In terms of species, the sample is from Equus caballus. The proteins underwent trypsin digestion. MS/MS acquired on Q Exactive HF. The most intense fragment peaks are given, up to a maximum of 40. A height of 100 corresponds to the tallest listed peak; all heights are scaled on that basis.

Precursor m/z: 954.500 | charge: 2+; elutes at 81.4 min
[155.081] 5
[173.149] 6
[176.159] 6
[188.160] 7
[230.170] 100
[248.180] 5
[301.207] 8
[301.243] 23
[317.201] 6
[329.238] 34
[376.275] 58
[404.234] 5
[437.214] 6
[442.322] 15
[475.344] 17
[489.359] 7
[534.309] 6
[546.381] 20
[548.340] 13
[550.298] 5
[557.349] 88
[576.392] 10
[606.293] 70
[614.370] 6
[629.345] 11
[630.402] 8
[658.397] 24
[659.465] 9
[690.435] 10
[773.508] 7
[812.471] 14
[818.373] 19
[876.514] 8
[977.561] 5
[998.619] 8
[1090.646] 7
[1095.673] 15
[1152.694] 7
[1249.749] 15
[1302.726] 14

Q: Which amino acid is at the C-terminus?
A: K, that is, lysine.

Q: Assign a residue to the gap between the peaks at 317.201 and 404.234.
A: The spacing comes out at 87.033. That corresponds to serine (S), residue mass 87.032.

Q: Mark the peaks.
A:
y1 +K(tmt) 376.28
y2 +L 489.36
y3 +S 576.39
y4 +N 690.44
y5 +W 876.51
y6 +T 977.56
y7 +L 1090.65
y9 +PD 1302.73
b1 +(tmt)-S 317.20
b2 +S 404.23
b4 +SD 606.29
b6 +PD 818.37
tag ion 230.17

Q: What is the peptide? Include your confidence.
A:
1. (tmt)-SSSDPDLTWNSLK(tmt) (99%)

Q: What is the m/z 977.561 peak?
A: m/z 977.561 is y6: the last 6 residues (TWNSLK), charge 1+.

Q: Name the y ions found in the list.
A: y1, y2, y3, y4, y5, y6, y7 and y9.